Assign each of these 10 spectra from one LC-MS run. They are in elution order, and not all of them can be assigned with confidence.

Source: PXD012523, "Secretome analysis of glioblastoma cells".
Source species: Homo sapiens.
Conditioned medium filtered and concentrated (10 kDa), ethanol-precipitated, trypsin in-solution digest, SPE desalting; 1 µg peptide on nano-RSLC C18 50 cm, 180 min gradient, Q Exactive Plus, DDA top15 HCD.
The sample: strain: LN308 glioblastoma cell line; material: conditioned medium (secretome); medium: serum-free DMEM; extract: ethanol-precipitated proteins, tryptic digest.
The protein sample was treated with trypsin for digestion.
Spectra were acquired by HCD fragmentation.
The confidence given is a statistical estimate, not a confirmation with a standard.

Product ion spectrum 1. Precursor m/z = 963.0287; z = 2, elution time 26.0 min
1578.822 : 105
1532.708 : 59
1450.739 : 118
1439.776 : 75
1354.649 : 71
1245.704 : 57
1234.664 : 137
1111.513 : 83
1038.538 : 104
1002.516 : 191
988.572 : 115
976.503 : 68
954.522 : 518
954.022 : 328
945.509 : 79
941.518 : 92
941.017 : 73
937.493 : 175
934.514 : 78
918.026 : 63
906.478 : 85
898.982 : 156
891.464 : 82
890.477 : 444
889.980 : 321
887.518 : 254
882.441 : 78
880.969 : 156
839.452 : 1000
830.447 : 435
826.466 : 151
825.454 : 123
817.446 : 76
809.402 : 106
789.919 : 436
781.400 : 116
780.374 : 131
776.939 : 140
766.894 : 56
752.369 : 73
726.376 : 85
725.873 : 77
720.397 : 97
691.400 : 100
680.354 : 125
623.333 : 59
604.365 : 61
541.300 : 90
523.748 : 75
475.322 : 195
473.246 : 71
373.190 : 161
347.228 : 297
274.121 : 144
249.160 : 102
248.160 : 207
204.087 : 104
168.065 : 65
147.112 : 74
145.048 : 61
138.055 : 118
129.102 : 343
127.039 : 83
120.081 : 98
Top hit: LC(cam)VLH(cam)EKTPVSEKVTK [moderate, 75%]
Matched peaks:
ion	m/z
y1-H2O	129.10
y1	147.11
y2	248.16
b2	274.12
y3	347.23
b3	373.19
y4	475.32
int PVSEK	541.30
y5	604.37
b5	680.35
y6	691.40
y12++	720.40
b12++	725.87
b12++ isotope	726.38
y13++	776.94
b13-NH3++	781.40
b13++	789.92
b6	809.40
y14++	826.47
b14-H2O++	830.45
b14++	839.45
b15-H2O++	880.97
y8	887.52
b15++	889.98
b15++ isotope	890.48
y15++	906.48
b7	937.49
precursor-H2O++	954.02
precursor-NH3++	954.52
y9	988.57
b8	1038.54
b10	1234.66
y11	1245.70
y12	1439.78
b12	1450.74
b13	1578.82

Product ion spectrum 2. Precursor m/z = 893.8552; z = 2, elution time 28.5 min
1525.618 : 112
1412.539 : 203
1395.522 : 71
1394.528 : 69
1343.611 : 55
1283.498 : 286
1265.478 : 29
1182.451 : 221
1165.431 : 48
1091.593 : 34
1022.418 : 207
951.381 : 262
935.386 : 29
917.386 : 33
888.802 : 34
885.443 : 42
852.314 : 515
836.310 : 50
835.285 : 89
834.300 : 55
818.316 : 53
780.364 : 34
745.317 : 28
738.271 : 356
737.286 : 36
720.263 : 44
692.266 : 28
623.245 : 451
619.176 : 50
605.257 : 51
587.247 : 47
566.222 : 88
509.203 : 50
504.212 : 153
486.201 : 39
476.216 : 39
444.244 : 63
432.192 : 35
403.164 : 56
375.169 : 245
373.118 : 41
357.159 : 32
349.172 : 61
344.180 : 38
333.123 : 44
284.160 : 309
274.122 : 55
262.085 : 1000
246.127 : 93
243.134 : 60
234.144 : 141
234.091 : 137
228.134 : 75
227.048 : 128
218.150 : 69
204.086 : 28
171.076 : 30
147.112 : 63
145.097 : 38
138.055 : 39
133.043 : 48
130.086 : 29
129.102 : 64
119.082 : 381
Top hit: TC(cam)IETC(cam)AVNN(deam)GGC(cam)DSK [strong, 90%] or TC(cam)IETC(cam)AVN(deam)NGGC(cam)DSK [very weak, 10%]
Same sequence; the site is what is uncertain.
Elemental formula: C67H111N21O30S3
Protein's organism: Homo sapiens
Matched peaks for the leading candidate:
ion	m/z
y1-H2O	129.10
y1-NH3	130.09
C(cam) immonium	133.04
y1	147.11
a2	234.09
y2	234.14
int IE	243.13
int C(cam)I-CO	246.13
b2	262.09
int C(cam)I	274.12
int TC(cam)A	333.12
int IET	344.18
y3	349.17
b3-H2O	357.16
b3	375.17
int C(cam)IE	403.16
int TC(cam)AV	432.19
a4	476.22
b4-H2O	486.20
b4	504.21
y4	509.20
y5	566.22
b5-H2O	587.25
b5	605.26
y6	623.25
y7-H2O	720.26
y7	738.27
b7-H2O	818.32
y8-H2O	834.30
y8-NH3	835.29
y8	852.31
b8-H2O	917.39
b8	935.39
y9	951.38
y10	1022.42
y11-NH3	1165.43
y11	1182.45
y12-H2O	1265.48
y12	1283.50
y13-H2O	1394.53
y13-NH3	1395.52
y13	1412.54
y14	1525.62

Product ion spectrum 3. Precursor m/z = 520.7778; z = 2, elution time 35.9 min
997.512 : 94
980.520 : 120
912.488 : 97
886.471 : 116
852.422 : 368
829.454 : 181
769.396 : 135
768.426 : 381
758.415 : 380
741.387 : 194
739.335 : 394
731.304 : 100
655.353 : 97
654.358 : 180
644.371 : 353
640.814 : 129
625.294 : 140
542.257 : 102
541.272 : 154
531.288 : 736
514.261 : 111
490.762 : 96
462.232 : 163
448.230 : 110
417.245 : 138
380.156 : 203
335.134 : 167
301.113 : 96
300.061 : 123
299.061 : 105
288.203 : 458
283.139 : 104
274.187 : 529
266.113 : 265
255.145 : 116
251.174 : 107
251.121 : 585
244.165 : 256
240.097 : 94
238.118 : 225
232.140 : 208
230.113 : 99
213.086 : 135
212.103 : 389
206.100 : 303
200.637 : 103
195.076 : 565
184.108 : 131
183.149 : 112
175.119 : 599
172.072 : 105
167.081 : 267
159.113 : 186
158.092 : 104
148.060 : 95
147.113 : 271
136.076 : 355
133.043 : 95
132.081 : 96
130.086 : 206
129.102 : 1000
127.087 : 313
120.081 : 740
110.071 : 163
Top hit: (+26)-QGANINEIR [strong, 85%]
Protein's organism: Homo sapiens
Matched peaks:
ion	m/z
a1	127.09
y1-NH3	158.09
y1	175.12
a2	184.11
b2-NH3	195.08
b2	212.10
a3	255.15
b3-NH3	266.11
b3	283.14
y2	288.20
b4-NH3	380.16
y3	417.25
y4-NH3	514.26
y4	531.29
y5	644.37
y6-NH3	741.39
y6	758.42
y7	829.45
y8	886.47

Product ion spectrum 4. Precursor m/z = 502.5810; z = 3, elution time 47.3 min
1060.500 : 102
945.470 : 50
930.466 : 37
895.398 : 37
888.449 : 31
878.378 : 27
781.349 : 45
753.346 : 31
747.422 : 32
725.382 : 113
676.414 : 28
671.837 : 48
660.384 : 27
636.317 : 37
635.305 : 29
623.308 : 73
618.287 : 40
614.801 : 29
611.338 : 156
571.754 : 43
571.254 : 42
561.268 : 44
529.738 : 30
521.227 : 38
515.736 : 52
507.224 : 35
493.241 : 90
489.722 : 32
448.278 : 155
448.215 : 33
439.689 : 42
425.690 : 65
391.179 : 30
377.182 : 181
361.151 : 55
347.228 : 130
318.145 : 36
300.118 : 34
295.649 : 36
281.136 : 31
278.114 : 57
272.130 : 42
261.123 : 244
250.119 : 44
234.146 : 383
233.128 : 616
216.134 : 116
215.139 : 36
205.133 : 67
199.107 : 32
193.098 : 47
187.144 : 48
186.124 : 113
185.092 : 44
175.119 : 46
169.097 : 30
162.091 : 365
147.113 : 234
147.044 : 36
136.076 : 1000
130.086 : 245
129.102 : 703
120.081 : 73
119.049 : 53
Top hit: (+26)-YAGKDGYNYTLSK [very weak, 30%]
Matched peaks:
ion	m/z
y1-H2O	129.10
y1-NH3	130.09
Y immonium	136.08
y1	147.11
a1	162.09
int GK	186.12
int TL-CO	187.14
int TL	215.14
y2-H2O	216.13
a2	233.13
y2	234.15
int YN-CO	250.12
b2	261.12
b5-H2O++	272.13
int YN	278.11
b5++	281.14
b3	318.15
y3	347.23
b7++	391.18
b8-NH3++	439.69
y4	448.28
b9-NH3++	521.23
b9++	529.74
b5	561.27
b10-H2O++	571.25
b10-H2O++ isotope	571.75
y5	611.34
y11-NH3++	614.80
b6	618.29
y11++	623.31
y6	725.38
b7	781.35
b8-NH3	878.38
y7	888.45
b8	895.40
y8	945.47
y9	1060.50

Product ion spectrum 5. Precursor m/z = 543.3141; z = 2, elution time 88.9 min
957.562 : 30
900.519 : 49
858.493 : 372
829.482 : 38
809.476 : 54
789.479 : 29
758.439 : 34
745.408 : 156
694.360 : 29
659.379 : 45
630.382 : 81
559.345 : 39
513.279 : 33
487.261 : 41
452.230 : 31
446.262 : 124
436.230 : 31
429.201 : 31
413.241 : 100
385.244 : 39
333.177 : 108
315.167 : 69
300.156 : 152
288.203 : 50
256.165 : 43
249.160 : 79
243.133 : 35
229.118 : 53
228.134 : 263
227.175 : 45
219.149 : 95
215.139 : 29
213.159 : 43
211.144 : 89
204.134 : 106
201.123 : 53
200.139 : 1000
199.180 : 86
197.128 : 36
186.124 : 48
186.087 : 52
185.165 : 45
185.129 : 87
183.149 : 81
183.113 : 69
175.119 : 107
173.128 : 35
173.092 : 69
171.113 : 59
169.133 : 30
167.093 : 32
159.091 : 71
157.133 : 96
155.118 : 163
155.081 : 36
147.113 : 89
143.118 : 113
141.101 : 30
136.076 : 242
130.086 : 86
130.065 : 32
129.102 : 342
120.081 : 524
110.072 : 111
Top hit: (cam)-AVLDALLEGK [strong, 85%]
Elemental formula: C48H84N12O16
Matched peaks:
ion	m/z
y1-H2O	129.10
y1-NH3	130.09
y1	147.11
y2-H2O	186.12
a2	200.14
y2	204.13
b2	228.13
int LDA	300.16
y3-H2O	315.17
y3	333.18
int LDAL	413.24
y4	446.26
y5	559.35
y6	630.38
y7	745.41
y8	858.49
y9	957.56

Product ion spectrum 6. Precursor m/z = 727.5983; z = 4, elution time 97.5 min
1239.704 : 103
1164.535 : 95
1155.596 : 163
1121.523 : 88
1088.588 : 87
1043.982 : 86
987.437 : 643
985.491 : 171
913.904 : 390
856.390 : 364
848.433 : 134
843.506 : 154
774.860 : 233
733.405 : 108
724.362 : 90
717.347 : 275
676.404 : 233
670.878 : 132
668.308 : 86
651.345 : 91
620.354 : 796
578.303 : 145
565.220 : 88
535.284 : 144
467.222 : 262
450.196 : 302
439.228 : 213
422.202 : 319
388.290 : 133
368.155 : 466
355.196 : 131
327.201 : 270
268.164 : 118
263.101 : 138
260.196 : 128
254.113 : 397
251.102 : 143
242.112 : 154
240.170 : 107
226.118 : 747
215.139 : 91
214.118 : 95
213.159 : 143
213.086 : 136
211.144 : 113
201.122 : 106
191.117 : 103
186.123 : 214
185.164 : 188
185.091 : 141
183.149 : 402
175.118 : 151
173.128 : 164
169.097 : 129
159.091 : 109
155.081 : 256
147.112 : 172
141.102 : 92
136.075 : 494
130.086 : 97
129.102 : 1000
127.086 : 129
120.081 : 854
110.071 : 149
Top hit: N(-nh3)GVNVISGPIFDYDYDGLHDTEDKIK [moderate, 65%] or NGVN(-nh3)VISGPIFDYDYDGLHDTEDKIK [very weak, 5%]
Same sequence; the site is what is uncertain.
Matched peaks for the leading candidate:
ion	m/z
H immonium	110.07
F immonium	120.08
int GP-CO	127.09
y1-H2O	129.10
y1-NH3	130.09
Y immonium	136.08
y1	147.11
int GP	155.08
int IS-CO	173.13
int PI-CO	183.15
int VI-CO	185.16
int VN-CO	186.12
int IS	201.12
int PI	211.14
int VI	213.16
int VN	214.12
a3	226.12
int SGP	242.11
b3	254.11
y2	260.20
int FD	263.10
int GPI	268.16
int NVI	327.20
int ISGP	355.20
b4	368.16
y3	388.29
a5	439.23
b5-NH3	450.20
b5	467.22
y10++	578.30
y12++	717.35
b8	724.36
y6	733.41
y13++	774.86
y7	848.43
y14++	856.39
y15++	913.90
y8	985.49
y16++	987.44
y17++	1043.98
y10	1155.60
y20++	1164.54

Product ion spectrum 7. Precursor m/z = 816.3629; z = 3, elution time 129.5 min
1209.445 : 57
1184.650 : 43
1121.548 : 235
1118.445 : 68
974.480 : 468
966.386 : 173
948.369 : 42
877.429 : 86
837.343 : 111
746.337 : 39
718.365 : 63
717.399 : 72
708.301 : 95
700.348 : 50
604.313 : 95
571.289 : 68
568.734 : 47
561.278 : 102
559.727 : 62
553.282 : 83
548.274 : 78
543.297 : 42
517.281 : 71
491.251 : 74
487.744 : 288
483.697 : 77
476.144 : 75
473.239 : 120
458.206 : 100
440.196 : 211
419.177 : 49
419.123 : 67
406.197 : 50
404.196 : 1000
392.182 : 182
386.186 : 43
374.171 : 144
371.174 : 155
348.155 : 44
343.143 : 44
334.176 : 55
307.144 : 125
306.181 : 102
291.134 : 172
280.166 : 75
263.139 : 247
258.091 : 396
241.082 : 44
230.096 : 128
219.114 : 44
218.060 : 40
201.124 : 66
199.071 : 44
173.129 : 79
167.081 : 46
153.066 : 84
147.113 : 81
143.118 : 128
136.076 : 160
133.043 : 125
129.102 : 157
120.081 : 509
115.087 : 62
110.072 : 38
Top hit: (+26)-TYTVGC(cam)EEC(cam)TVFPC(cam)LSIPC(cam)K [moderate, 80%]
Matched peaks:
ion	m/z
F immonium	120.08
y1-H2O	129.10
C(cam) immonium	133.04
Y immonium	136.08
y1	147.11
int TV-CO	173.13
int TV	201.12
int GC(cam)	218.06
int PC(cam)-CO	230.10
int PC(cam)	258.09
a2	263.14
b2	291.13
y2	307.14
int PC(cam)L	371.17
b3-H2O	374.17
y3-H2O	386.19
b3	392.18
y3	404.20
int C(cam)EE	419.12
int PC(cam)LS	458.21
b4-H2O	473.24
int GC(cam)EE	476.14
y8++	487.74
b4	491.25
y4	517.28
b5	548.27
y9++	561.28
int PC(cam)LSI	571.29
y5	604.31
b6	708.30
y6	717.40
b7	837.34
y7	877.43
b8-H2O	948.37
b8	966.39
y8	974.48
y9	1121.55
b10-H2O	1209.45

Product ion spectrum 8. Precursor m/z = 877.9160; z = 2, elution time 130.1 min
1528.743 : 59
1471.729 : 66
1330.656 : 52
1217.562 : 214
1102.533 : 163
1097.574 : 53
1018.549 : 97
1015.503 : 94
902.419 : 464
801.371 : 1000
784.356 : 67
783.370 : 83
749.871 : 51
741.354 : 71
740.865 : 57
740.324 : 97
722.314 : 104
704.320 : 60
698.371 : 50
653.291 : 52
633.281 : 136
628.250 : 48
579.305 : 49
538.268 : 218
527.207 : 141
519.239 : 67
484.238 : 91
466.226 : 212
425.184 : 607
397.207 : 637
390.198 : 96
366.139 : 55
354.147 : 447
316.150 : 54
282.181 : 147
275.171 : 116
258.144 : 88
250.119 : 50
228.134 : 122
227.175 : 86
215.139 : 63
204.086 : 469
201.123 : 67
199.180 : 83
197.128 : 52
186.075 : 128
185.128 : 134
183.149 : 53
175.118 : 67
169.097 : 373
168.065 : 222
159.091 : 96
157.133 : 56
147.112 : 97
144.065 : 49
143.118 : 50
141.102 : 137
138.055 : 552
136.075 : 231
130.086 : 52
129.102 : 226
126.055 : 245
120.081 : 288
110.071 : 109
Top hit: C(pyrocam)IPALDSLTPANEDQK [moderate, 75%]
Matched peaks:
ion	m/z
y1-H2O	129.10
y1-NH3	130.09
int PA-CO	141.10
y1	147.11
int AL-CO	157.13
int PA	169.10
int AL	185.13
int LT-H2O	197.13
int SL	201.12
int LT	215.14
y2-NH3	258.14
y2	275.17
int IPA	282.18
int LDS	316.15
b3	354.15
y3	390.20
int PALD	397.21
b4	425.18
int PALDS	484.24
y4	519.24
int PANED	527.21
b5	538.27
y5	633.28
b6	653.29
y6	704.32
b7-H2O	722.31
b7	740.32
y14-H2O++	740.87
y14-NH3++	741.35
y14++	749.87
y7	801.37
y8	902.42
y9	1015.50
y10	1102.53
y11	1217.56
y12	1330.66

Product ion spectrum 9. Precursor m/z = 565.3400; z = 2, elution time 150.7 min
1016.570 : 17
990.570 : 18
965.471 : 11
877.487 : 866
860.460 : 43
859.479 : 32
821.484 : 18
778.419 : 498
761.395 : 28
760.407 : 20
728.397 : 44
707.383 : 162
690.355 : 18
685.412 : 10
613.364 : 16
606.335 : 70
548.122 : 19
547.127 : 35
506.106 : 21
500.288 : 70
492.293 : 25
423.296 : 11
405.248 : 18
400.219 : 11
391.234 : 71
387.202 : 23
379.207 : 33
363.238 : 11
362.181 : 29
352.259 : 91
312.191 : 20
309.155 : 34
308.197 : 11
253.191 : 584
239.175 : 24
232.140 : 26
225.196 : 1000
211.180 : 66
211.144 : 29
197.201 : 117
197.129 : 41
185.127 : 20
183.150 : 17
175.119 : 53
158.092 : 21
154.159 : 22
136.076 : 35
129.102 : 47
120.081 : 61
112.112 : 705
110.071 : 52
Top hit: (+26)-ILVATNLFGR [moderate, 80%]
Matched peaks:
ion	m/z
a1	112.11
F immonium	120.08
y1-NH3	158.09
y1	175.12
a2	225.20
y2	232.14
b2	253.19
b3	352.26
y3-NH3	362.18
y3	379.21
int ATNL	400.22
b4	423.30
y4	492.29
y5	606.34
y6-NH3	690.36
y6	707.38
y7-H2O	760.41
y7-NH3	761.40
y7	778.42
y8-H2O	859.48
y8-NH3	860.46
y8	877.49
y9	990.57

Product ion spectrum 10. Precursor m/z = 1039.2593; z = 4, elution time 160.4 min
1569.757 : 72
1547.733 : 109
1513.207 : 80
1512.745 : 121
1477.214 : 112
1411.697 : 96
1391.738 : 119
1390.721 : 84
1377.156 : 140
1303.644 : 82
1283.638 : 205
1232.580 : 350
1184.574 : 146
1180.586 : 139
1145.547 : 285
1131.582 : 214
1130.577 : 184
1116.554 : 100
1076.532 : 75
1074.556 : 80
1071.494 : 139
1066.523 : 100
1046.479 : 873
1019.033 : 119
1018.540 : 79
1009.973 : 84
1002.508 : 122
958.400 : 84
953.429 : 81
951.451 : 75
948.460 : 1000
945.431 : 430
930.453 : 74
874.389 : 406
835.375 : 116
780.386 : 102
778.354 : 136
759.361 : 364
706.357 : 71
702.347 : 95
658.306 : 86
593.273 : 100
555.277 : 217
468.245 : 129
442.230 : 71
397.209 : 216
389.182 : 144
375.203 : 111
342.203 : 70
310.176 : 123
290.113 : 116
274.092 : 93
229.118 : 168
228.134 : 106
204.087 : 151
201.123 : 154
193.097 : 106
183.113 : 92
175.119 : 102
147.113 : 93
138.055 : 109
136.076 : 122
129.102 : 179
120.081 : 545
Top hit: LGKFC(cam)GDAVPGSISSEGNELLVQFVSDLSVTADGFSASYK picked at isotope +2 [strong, 85%]
Elemental formula: C183H283N45O63S
Protein's organism: Homo sapiens
Matched peaks:
ion	m/z
F immonium	120.08
y1-H2O	129.10
Y immonium	136.08
y1	147.11
int SI-H2O	183.11
int SI	201.12
int VQ	228.13
int DL	229.12
y2	310.18
int VQF	375.20
y3	397.21
int PGSIS	442.23
y4	468.25
y5	555.28
y6	702.35
y7	759.36
b7	778.35
y8	874.39
b9-H2O	930.45
y9	945.43
b9	948.46
b19++	953.43
b20++	1009.97
y10	1046.48
b21++	1066.52
y11	1145.55
y12	1232.58
y15	1547.73